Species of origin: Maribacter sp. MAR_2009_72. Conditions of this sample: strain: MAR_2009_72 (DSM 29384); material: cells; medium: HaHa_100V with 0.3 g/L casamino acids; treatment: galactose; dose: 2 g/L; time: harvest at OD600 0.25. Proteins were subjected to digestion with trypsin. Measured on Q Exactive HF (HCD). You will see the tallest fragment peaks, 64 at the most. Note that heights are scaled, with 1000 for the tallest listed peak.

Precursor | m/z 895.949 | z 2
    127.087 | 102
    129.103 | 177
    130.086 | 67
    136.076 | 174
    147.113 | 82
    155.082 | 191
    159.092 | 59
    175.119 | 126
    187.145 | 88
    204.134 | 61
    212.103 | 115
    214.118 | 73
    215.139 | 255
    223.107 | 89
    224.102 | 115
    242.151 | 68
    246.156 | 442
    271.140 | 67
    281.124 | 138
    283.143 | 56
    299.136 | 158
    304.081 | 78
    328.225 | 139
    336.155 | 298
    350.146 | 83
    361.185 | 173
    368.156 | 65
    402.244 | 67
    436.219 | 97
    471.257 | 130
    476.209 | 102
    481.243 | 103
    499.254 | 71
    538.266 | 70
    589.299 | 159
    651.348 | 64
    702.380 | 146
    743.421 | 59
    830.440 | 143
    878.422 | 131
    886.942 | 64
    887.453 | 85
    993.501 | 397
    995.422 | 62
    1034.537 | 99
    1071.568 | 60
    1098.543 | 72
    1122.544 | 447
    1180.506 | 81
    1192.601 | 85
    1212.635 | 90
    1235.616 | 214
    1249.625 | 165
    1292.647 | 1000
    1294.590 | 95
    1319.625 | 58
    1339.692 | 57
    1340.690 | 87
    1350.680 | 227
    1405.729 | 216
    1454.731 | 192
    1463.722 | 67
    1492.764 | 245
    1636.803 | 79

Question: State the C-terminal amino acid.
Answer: The residue is arginine (R).

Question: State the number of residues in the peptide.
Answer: Residue count: 17.

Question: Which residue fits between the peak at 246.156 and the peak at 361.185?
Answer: Gap of 115.029 observed, consistent with residue mass 115.027 for aspartate (D).

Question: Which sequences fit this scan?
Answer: GPGSSIGLEYQILDDAR 0.99

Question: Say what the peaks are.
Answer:
1292.647 → y11
1122.544 → y9
246.156 → y2
993.501 → y8
1492.764 → y13
1405.729 → y12
1235.616 → y10
155.082 → b2
136.076 → immonium Y
361.185 → y3
589.299 → y5
299.136 → b4
702.380 → y6
830.440 → y7
281.124 → b4-H2O
471.257 → a6
175.119 → y1
212.103 → b3
481.243 → b6-H2O
476.209 → y4
127.087 → a2
1636.803 → y15
499.254 → b6
538.266 → b7-H2O
242.151 → int. QI
271.140 → a4
368.156 → b5-H2O
651.348 → b8-H2O
886.942 → precursor-H2O++

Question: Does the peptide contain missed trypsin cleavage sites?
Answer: Missed sites: 0.